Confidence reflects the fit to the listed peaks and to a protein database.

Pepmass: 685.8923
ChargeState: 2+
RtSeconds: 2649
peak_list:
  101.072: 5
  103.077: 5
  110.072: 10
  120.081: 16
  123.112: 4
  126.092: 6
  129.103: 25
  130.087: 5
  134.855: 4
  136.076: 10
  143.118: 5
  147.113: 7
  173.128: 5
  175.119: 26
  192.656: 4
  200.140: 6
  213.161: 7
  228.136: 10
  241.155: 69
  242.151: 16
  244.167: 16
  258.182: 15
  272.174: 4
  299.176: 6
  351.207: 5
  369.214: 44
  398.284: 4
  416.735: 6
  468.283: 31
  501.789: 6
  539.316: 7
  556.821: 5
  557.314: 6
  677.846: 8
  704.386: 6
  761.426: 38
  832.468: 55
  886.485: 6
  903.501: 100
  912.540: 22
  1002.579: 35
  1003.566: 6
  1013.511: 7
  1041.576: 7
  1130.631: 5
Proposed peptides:
  [Formyl]-VIQVAAGSSNLKR	high, 85%
Formula: C58H103N19O19
Theoretical neutral mass: 1369.7678 Da
Precursor error: +1.7 ppm
Backbone bonds with an ion: 6 of 12
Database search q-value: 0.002
Organism: Homo sapiens
Observed mass: 1369.770 Da
Stretches of unproven order: V1-I2, G7-K12
Assignments:
m/z 101.072: Q immonium
m/z 175.119: y1
m/z 200.140: int QV-CO
m/z 213.161: a2
m/z 228.136: int QV
m/z 241.155: b2
m/z 242.151: int IQ
m/z 351.207: b3-H2O
m/z 369.214: b3
m/z 416.735: y8^2
m/z 468.283: b4
m/z 501.789: y10^2
m/z 539.316: b5
m/z 761.426: y7
m/z 832.468: y8
m/z 903.501: y9
m/z 1002.579: y10
m/z 1130.631: y11

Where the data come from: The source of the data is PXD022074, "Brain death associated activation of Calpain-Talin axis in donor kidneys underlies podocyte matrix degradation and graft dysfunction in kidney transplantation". Sampled organism(s): Homo sapiens. Protease for the digest: trypsin. Recorded on Q Exactive HF.